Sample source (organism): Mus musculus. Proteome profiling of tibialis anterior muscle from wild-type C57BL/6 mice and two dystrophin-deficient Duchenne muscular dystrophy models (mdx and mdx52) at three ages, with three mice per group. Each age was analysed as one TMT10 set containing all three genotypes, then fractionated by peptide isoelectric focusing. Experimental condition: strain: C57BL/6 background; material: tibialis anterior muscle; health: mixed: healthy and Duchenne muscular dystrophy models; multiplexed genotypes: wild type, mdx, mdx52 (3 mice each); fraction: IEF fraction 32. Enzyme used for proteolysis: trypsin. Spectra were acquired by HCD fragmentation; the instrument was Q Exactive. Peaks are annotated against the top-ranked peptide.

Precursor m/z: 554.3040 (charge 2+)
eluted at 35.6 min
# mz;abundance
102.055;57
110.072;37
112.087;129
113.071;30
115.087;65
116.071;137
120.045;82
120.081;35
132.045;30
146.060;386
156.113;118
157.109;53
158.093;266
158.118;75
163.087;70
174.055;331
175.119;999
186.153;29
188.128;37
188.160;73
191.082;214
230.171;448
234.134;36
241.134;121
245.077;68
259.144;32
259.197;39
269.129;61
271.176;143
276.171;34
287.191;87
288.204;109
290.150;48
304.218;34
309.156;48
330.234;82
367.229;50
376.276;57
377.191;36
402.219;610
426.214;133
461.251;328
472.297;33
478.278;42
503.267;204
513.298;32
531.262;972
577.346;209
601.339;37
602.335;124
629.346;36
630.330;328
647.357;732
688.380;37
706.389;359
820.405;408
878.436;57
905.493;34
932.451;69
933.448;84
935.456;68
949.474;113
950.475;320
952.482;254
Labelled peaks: {"y1 +R": 175.119, "y2 +L": 288.204, "y3 +W(kyn)": 478.278, "y4 +V": 577.346, "y5 +E": 706.389, "b1 +(tmt)-G": 287.191, "b2 +D": 402.219, "b3 +E": 531.262, "b4 +V": 630.330, "b5 +W(kyn)": 820.405, "y1-H2O": 157.109, "y1-NH3": 158.093, "y2-NH3": 271.176, "y3-NH3": 461.251, "y5-H2O": 688.380, "a1": 259.197, "a3": 503.267, "a4": 602.335, "int(DE)": 245.077, "int(VW(kyn))": 290.150, "imm E": 102.055, "imm R-NH3": 112.087, "cleaved tag": 230.171}
Peptide matches: {"(tmt)-GDEVW(kyn)LR": "90%"}
Mods: a TMT 6/10/11-plex tag on the N-terminus and oxidation to kynurenine on W5; Chemical formula: C46[13C]4H79N12[15N]O15; Error: +1.0 ppm; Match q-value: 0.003; Protein match: Complement C1q tumor necrosis factor-related protein 3 (C1qtnf3, Q9ES30); Neutral mass: 1106.593 Da; Residues the ladder does not order: none